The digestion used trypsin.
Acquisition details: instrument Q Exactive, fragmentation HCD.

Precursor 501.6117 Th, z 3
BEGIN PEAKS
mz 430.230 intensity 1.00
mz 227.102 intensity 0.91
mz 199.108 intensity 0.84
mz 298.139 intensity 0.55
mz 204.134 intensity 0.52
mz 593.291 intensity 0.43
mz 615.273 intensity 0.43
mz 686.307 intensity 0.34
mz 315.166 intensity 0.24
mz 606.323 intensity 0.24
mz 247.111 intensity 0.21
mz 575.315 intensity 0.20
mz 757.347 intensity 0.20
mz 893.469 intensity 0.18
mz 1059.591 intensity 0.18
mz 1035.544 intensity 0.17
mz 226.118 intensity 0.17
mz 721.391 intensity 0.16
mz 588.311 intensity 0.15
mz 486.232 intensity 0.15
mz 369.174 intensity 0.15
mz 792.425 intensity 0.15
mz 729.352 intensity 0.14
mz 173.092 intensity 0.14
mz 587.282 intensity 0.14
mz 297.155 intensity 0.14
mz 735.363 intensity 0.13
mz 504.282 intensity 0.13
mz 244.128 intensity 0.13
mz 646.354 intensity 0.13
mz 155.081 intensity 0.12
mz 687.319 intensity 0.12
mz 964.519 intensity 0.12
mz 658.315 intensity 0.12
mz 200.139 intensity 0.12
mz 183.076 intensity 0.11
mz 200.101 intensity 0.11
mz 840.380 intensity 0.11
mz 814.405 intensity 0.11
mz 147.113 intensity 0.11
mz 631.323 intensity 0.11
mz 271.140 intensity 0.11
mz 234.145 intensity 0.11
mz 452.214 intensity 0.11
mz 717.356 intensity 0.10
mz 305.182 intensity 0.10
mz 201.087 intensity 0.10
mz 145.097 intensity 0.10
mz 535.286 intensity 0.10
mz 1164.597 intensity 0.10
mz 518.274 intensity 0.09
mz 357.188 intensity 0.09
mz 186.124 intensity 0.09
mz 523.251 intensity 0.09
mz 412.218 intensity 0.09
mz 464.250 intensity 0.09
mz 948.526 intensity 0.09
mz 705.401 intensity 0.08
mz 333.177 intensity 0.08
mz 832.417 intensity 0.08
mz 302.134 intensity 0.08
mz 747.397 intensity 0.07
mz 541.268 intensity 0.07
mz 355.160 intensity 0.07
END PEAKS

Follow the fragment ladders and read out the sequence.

The precursor ion (m/z 501.6117, charge 3+) has a neutral mass of 1501.813 Da.

Start at 19.018 (water plus a proton) and follow the y series from the C-terminus:
y1 147.113: +128.095 = K
y2 204.134: +57.021 = G
y3 333.177: +129.043 = E
y4 430.230: +97.053 = P
y5 593.291: +163.061 = Y
y6 721.391: +128.100 = K
y7 792.425: +71.034 = A
y8 893.469: +101.044 = T
y9 964.519: +71.050 = A
y10 1035.544: +71.025 = A
y11 1164.597: +129.053 = E
The gap from the last y ion to the whole peptide (MH+) is 338.22, which corresponds to an open gap

Sequence with mass gaps: [338.22 Da]EAATAKYPEGK.

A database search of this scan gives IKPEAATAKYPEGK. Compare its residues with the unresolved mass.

Gap 338.22 -> IKP (338.232)
Calculated mass 1501.814 Da; observed 1501.813 Da.

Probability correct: 99%
Explained peaks:
  147.113 y1
  204.134 y2
  333.177 y3
  430.230 y4
  593.291 y5
  297.155 y5^2
  721.391 y6
  792.425 y7
  893.469 y8
  964.519 y9
  1035.544 y10
  518.274 y10^2
  1164.597 y11
  631.323 y12^2
  186.124 y2-H2O
  315.166 y3-H2O
  412.218 y4-H2O
  226.118 internal AAT-H2O
  244.128 internal AAT
  298.139 internal PEA
  369.174 internal PEAA
  464.250 internal TAKY